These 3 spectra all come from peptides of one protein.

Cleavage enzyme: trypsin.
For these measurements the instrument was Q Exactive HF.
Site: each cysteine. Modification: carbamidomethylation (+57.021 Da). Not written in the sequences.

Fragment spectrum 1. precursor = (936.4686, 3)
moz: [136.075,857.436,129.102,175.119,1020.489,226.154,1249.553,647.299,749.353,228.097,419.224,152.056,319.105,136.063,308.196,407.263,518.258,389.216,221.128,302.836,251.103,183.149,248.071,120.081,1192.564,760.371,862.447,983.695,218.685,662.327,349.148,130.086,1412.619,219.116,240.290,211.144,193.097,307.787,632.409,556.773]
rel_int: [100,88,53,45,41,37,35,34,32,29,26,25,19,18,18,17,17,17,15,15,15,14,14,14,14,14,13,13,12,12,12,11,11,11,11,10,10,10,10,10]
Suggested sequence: PKPPLVQSISYGQYGGDYPIEEVDR
Certainty: secure
Other possibilities: none close
Marked peaks: y1 at 175.119; y3 at 389.216; y4 at 518.258; y5 at 647.299; y6 at 760.371; y7 at 857.436; y8 at 1020.489; y10 at 1192.564; y11 at 1249.553; y12 at 1412.619; b2 at 226.154; b6 at 632.409; b6-17^2+ at 308.196; PL-28 internal at 183.149; PL internal at 211.144; SY internal at 251.103; YGQ internal at 349.148; PPLV internal at 407.263; imm Y at 136.075

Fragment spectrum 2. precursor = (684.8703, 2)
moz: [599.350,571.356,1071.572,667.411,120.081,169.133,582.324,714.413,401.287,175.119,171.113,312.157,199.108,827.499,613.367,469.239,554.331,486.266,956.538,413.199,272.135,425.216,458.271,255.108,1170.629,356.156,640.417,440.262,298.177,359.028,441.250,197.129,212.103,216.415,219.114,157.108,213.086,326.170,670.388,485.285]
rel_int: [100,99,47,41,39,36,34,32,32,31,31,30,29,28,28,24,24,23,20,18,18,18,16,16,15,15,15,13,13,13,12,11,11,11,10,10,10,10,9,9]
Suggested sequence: TPVDEITPDIIR
Certainty: secure
Other possibilities: none close
Marked peaks: y1 at 175.119; y3 at 401.287; y5 at 613.367; y6 at 714.413; y7 at 827.499; y8 at 956.538; y9 at 1071.572; y10 at 1170.629; b2 at 199.108; b3 at 298.177; b4 at 413.199; y1-18 at 157.108; a2 at 171.113; PVD internal at 312.157; PDI internal at 326.170

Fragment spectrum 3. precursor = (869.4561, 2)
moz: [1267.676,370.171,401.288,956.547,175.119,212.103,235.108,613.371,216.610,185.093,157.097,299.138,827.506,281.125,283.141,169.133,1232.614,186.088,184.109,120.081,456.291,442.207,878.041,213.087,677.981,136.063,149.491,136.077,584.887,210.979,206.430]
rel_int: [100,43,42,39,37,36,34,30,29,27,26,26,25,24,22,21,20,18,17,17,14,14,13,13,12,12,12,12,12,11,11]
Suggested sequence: SPNATPVDEITPDIIR
Certainty: secure
Other possibilities: none close
Marked peaks: y1 at 175.119; y3 at 401.288; y5 at 613.371; y7 at 827.506; y8 at 956.547; y11 at 1267.676; b2 at 185.093; b3 at 299.138; b4 at 370.171; b3-18 at 281.125; a2 at 157.097; PN-28 internal at 184.109; NA internal at 186.088; PN internal at 212.103; PD internal at 213.087; PNA internal at 283.141

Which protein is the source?
Peptidase S53 domain-containing protein (PROFUN_00982, A0A2P6N4C6, Planoprotostelium fungivorum).

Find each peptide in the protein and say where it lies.
SPNATPVDEITPDIIR (197-212), TPVDEITPDIIR (201-212), PKPPLVQSISYGQYGGDYPIEEVDR (319-343).

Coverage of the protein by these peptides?
41/762 residues (5%).